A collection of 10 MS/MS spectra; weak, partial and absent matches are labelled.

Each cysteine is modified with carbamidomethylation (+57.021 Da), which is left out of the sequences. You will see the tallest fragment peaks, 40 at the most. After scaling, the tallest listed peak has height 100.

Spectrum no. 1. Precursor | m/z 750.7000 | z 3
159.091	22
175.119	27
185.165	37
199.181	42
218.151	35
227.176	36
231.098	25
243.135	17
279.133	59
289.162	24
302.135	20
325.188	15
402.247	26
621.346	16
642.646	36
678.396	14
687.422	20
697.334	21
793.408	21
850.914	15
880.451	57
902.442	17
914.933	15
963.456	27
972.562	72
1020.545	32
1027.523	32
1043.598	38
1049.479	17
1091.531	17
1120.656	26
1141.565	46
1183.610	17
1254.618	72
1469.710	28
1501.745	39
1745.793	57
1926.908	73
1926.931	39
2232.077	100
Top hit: QPVPEDVCAAYGVDKLEFGR, probable
Precursor error: -0.2 ppm | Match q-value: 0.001
Peak assignments: 175.12: y1, 325.19: b3, 914.93: y16^2, 963.46: y17^2, 1020.55: y9, 1049.48: b10-H2O, 1183.61: y10

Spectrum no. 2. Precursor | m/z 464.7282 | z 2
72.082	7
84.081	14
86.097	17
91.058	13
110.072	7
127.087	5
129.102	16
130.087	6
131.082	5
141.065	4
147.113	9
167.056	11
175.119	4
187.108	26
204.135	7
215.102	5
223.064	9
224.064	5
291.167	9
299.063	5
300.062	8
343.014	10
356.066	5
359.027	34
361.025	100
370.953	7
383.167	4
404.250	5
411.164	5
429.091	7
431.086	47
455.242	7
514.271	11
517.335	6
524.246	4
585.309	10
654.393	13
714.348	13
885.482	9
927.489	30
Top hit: DVEAGANPR, probable
Precursor error: +0.9 ppm | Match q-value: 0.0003 | Source protein: Tyrosine--tRNA ligase 2 (tyrS2, Q9I5Q3)
Peak assignments: 72.08: imm. V, 175.12: y1, 187.11: a2, 215.10: b2, 514.27: y5, 585.31: y6, 714.35: y7

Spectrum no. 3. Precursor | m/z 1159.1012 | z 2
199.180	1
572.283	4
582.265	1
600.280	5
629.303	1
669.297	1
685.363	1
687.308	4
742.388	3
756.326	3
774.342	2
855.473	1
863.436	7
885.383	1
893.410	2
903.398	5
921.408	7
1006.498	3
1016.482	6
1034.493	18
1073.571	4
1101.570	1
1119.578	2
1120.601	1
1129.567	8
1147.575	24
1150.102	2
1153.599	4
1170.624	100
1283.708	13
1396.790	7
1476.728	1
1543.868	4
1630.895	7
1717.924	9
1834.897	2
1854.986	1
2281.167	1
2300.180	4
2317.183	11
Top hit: EYLGHSSFLLPPLPNTQFTR, probable
Precursor error: -1.0 ppm | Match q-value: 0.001 | Source protein: Arginine deiminase (arcA, P13981)
Peak assignments: 572.28: a5, 582.27: b5-H2O, 600.28: b5, 669.30: b6-H2O, 687.31: b6, 756.33: b7-H2O, 774.34: b7, 863.44: y7, 893.41: a8, 903.40: b8-H2O, 921.41: b8, 1006.50: a9, 1016.48: b9-H2O, 1034.49: b9, 1073.57: y9, 1119.58: a10, 1129.57: b10-H2O, 1147.58: b10, 1150.10: parent-H2O^2, 1153.60: y10-NH3, 1170.62: y10, 1283.71: y11, 1396.79: y12, 1543.87: y13, 1630.90: y14, 1717.92: y15, 1854.99: y16, 2317.18: parent

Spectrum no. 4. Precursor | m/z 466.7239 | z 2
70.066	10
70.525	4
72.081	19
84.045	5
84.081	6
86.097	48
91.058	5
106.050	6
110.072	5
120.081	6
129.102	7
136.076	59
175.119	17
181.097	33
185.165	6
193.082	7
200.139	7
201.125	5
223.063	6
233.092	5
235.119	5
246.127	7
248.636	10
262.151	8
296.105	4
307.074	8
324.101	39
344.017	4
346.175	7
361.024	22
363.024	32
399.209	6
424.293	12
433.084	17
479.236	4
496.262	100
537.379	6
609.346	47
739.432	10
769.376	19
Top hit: YCLPHSR, secure
Precursor error: -0.2 ppm | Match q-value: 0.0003 | Source protein: ATP-dependent Clp protease proteolytic subunit 1 (clpP1, Q9I2U1)
Peak assignments: 70.07: imm. P, 86.10: imm. L/I, 110.07: imm. H, 136.08: imm. Y, 175.12: y1, 235.12: int. PH, 248.64: y4^2, 262.15: y2, 296.11: a2, 324.10: b2, 399.21: y3, 479.24: y4-NH3, 496.26: y4, 609.35: y5, 769.38: y6

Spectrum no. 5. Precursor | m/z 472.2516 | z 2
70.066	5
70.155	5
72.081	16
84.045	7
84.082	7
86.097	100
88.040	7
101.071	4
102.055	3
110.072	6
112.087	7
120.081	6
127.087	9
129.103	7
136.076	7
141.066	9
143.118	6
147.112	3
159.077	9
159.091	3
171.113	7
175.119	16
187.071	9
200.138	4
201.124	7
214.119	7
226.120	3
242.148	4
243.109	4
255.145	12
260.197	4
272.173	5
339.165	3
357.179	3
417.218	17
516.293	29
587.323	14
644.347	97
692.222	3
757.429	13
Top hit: ADLGAVQNR, secure
Precursor error: +0.4 ppm | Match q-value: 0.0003
Peak assignments: 72.08: imm. V, 84.05: imm. Q-NH3, 86.10: imm. L/I, 88.04: imm. D, 101.07: imm. Q, 112.09: imm. R-NH3, 143.12: int. LG-CO, 159.08: a2, 171.11: int. LG, 175.12: y1, 187.07: b2, 242.15: int. LGA, 243.11: int. QN, 339.17: b4-H2O, 357.18: b4, 417.22: y3, 516.29: y4, 587.32: y5, 644.35: y6, 757.43: y7

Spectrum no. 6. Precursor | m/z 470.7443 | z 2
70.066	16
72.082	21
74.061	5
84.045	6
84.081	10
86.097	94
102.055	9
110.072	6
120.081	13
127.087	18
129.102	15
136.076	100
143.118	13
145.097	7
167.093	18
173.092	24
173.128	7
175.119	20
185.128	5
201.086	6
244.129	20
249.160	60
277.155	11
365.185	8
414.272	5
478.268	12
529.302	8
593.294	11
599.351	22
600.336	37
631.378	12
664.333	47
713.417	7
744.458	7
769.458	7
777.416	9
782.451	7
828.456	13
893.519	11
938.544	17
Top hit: YLADLM(ox)AK, secure
Precursor error: +0.5 ppm | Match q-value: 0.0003 | Source protein: D-amino acid dehydrogenase 1 (dadA1, Q9HTQ0)
Peak assignments: 84.08: imm. K-NH3, 86.10: imm. L/I, 129.10: y1-H2O, 136.08: imm. Y, 185.13: int. LA, 249.16: a2, 277.16: b2, 365.19: y3, 414.27: y4-CH4SO, 478.27: y4, 593.29: y5, 600.34: y6-CH4SO, 664.33: y6, 713.42: y7-CH4SO, 777.42: y7

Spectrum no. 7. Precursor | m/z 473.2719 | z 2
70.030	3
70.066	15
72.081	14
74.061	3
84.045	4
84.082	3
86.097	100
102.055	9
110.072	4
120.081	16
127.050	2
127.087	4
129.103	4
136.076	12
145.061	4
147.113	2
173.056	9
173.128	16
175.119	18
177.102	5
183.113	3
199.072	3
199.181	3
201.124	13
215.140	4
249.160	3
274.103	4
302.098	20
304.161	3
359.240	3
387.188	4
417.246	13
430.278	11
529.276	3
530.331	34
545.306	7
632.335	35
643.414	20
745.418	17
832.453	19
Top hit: LSISDAALR, secure
Precursor error: +0.2 ppm | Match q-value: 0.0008
Peak assignments: 86.10: imm. L/I, 173.13: a2, 175.12: y1, 183.11: b2-H2O, 201.12: b2, 274.10: int. SDA, 359.24: y3, 387.19: int. ISDA, 430.28: y4, 545.31: y5, 632.34: y6, 745.42: y7, 832.45: y8

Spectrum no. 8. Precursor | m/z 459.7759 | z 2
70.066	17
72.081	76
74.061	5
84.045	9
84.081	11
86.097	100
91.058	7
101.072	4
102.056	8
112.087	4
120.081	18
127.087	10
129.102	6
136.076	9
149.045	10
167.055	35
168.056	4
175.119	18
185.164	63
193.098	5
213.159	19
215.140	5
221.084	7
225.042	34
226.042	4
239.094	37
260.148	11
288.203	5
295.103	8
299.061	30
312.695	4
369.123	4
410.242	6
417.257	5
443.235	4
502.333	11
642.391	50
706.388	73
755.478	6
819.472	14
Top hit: VLGM(ox)TLLR, secure
Precursor error: +0.5 ppm | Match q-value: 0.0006
Peak assignments: 72.08: imm. V, 74.06: imm. T, 86.10: imm. L/I, 112.09: imm. R-NH3, 175.12: y1, 185.16: a2, 213.16: b2, 215.14: int. TL, 288.20: y2, 410.24: y7^2, 502.33: y4, 642.39: y6-CH4SO, 706.39: y6, 755.48: y7-CH4SO, 819.47: y7

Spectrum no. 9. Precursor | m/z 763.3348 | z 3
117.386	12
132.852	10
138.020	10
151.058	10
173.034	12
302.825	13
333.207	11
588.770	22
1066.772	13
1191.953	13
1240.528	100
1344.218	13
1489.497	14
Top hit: SDAEVM(ox)RFCQSFM(ox)SELYR, uncertain
Peak assignments: 588.77: y9^2, 1240.53: b10

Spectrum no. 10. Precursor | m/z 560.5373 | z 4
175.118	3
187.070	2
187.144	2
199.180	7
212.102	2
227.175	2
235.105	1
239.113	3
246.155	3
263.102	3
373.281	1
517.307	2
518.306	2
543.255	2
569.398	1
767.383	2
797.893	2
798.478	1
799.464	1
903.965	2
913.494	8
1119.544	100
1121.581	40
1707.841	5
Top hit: FDAVVLATDHDKFDYELIK, probable
Precursor error: -0.3 ppm | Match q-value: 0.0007 | Source protein: UDP-N-acetyl-D-glucosamine 6-dehydrogenase (wbpA, G3XD94)
Peak assignments: 187.14: y3^2, 235.11: a2, 263.10: b2, 373.28: y3, 797.89: y13^2, 903.97: y15^2, 1707.84: y14

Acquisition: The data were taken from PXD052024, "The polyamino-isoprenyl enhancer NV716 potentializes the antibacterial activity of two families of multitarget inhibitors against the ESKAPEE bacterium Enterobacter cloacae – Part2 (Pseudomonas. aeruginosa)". Sample origin: Pseudomonas aeruginosa BWHPSA046. Target proteins of the cyclophostin/cyclipostin analog inhibitor probe CyC32yne were captured from a total lysate of Pseudomonas aeruginosa PAO1 by click-chemistry activity-based protein profiling. Probe-treated lysate was compared with a DMSO control lysate by label-free proteomics. The digestion used trypsin. Spectra were acquired on Q Exactive Plus. These are deconvoluted peaks, so an ion of higher charge, the precursor included, can appear at its 1+ m/z.